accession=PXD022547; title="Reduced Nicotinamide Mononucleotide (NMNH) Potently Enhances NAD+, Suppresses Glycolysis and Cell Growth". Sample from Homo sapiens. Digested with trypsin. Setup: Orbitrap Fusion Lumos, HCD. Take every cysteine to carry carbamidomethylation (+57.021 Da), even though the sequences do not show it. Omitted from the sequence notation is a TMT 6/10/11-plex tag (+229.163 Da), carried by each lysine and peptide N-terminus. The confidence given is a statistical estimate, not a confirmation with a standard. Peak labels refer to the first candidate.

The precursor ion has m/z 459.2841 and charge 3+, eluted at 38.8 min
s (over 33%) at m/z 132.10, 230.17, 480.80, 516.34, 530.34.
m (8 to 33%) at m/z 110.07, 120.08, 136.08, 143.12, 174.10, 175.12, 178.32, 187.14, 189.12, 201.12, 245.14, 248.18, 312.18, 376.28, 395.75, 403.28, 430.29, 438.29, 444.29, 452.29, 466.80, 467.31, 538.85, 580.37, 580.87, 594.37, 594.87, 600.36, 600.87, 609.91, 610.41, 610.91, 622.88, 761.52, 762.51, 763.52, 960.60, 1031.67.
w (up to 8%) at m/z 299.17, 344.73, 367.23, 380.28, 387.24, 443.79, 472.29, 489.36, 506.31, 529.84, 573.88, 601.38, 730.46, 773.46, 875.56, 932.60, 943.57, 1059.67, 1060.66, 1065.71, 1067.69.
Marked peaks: 132.10 (y1+ +L), 189.12 (y2+ +G), 367.23 (b1+ +H), 395.75 (b5++), 452.29 (b6++ +I), 960.60 (b7+ +G), 480.80 (b7++), 1059.67 (b8+ +V), 530.34 (b8++), 594.37 (b9++ +Q), 622.88 (b10++ +G), 299.17 (y3-H2O+), 506.31 (b2-NH3+), 773.46 (b5-NH3+), 387.24 (b5-NH3++), 943.57 (b7-NH3+), 472.29 (b7-NH3++), 932.60 (a7+), 1031.67 (a8+), 110.07 (Imm-H), 230.17 (whole tag), 594.87 (b9++ iso1)
Possible peptides:
1. HRPIGIGVQGL: 0.99
Modifications: only the fixed ones
Formula: C59[13C]4H107N18[15N]O15
Calculated monoisotopic mass: 1374.8299 Da
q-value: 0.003
Protein match: Ribonucleoside-diphosphate reductase large subunit (RRM1, P23921)
Organism: Homo sapiens
Precursor neutral mass: 1374.830 Da
Termini: one end was not made by the enzyme
Residues the ladder does not order: R2-G5